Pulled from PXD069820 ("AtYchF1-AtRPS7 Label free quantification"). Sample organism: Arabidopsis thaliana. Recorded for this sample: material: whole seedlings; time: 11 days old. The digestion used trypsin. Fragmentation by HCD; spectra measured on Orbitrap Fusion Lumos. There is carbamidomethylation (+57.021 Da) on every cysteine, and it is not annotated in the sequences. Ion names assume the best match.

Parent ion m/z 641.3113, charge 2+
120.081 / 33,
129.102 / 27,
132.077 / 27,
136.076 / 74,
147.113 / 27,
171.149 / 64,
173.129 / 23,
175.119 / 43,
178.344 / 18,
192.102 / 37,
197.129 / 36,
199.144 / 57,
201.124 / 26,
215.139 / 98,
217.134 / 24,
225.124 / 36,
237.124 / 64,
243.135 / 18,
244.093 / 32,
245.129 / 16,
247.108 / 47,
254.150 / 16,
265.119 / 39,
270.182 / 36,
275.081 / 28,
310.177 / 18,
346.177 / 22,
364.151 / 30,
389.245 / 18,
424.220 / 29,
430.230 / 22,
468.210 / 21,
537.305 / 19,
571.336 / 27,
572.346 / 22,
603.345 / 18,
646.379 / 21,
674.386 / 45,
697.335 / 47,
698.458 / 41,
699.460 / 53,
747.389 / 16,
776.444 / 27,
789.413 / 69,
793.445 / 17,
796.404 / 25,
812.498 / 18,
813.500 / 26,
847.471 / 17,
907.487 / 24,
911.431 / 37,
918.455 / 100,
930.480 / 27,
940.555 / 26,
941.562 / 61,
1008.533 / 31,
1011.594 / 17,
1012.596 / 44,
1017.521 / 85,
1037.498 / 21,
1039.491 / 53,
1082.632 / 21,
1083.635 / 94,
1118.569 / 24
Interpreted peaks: 147.113: y1+; 310.177: y2+; 424.220: y3+; 537.305: y4+; 697.335: y5+; 796.404: y6+; 911.431: y7+; 1039.491: y9+; 243.135: b2+; 129.102: y1-H2O+; 225.124: b2-H2O+; 468.210: b5-H2O+; 215.139: a2+; 244.093: int GAD; 136.076: imm Y
Leading candidate: ELGADVCINYK, confident
Calculated monoisotopic mass: 1280.6071 Da; Matched intensity: 25%; Bonds covered: 8 of 10; Measured neutral mass: 1280.608 Da; Order not shown by the fragments: E1-L2, G3-A4
Probable second peptide in the scan: VVAAGANPVLITR [z=2] - 175.119: y1+; 199.144: b2+; 270.182: b3+; 698.458: y6+; 812.498: y7+; 940.555: y9+; 1011.594: y10+; 1082.632: y11+